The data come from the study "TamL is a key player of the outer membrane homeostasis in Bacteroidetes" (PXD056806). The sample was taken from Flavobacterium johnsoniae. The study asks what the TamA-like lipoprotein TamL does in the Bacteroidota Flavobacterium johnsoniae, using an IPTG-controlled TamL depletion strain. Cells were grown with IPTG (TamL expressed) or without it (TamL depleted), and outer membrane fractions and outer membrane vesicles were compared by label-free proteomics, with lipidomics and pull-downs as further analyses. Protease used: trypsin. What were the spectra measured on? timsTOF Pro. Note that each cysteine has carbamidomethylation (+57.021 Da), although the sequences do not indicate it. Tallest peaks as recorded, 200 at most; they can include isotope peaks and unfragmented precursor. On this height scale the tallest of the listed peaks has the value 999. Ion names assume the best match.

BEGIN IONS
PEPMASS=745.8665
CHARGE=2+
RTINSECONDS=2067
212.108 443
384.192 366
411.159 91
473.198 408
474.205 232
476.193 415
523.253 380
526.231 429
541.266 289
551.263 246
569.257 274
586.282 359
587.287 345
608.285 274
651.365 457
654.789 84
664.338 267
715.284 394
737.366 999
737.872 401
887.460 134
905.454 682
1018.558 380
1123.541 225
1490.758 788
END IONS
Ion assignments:
- y8, 905.454
- y9, 1018.558
- b4, 473.198
- b5, 586.282
- y8-H2O, 887.460
- b5-NH3, 569.257
- parent-NH3 2+, 737.366
- b4 13C, 474.205
- parent-NH3 2+ 13C, 737.872
Possible sequences:
1) QENTIELSDSQVK | 0.60
2) another sequence or form | 0.40